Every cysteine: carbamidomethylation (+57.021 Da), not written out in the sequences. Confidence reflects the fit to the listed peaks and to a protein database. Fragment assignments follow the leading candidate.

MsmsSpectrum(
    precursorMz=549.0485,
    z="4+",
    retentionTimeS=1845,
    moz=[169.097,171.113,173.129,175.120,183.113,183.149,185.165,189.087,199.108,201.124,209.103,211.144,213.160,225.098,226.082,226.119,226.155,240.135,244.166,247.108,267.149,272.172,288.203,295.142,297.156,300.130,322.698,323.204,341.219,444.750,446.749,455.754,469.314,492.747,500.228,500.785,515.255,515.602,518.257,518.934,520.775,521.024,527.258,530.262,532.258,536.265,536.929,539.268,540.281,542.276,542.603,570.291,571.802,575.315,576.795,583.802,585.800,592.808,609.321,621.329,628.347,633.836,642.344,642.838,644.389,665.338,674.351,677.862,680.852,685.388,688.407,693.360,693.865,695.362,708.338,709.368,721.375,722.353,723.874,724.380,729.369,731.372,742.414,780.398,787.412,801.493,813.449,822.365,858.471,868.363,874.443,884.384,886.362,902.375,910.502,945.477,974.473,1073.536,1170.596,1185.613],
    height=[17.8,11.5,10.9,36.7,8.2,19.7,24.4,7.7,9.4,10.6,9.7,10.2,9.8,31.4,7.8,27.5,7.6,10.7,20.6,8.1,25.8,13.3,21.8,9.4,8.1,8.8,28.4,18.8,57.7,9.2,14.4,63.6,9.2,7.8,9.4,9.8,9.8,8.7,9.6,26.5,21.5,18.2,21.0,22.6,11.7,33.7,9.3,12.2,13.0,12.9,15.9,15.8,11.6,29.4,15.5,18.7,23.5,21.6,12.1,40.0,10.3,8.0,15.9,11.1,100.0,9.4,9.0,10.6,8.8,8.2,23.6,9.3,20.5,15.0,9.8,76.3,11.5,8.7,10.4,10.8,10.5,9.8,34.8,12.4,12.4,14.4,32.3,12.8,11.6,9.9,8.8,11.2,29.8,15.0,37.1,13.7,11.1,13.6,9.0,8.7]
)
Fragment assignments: 244.17 y2 | 341.22 y3 | 171.11 y3 2+ | 469.31 y4 | 685.39 y6 | 742.41 y7 | 813.45 y8 | 910.50 y9 | 455.75 y9 2+ | 520.78 y20 4+ | 211.14 b2 | 592.81 b11 2+ | 642.34 b12 2+ | 226.16 y2-H2O | 446.75 y9-H2O 2+ | 665.34 y13-NH3 2+ | 540.28 b10-H2O 2+ | 583.80 b11-H2O 2+ | 183.15 a2 | 226.12 internal PAG | 297.16 internal PQA | 570.29 internal PAGSEK | 521.02 y20 4+ iso1
Proposed sequence: LPQASPRPYSSVPAGSEKPPK
Reliability: 90%
Chemical formula: C98H157N27O30
Intensity explained: 28%
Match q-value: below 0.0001
Taxon: Homo sapiens
Precursor neutral mass: 2192.165 Da
Order not fixed by the main ion series: Q3-S11, S16-E17, P20-K21

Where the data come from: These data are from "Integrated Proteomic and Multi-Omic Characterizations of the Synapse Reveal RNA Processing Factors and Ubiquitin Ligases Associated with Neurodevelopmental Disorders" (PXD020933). The study covers Homo sapiens and Mus musculus. The sample: strain: hiPSC-derived induced neurons; material: induced neurons; time: 3 weeks; extract: postsynaptic density fraction. The digestion used trypsin. Instrument: Q Exactive (fragmentation by HCD).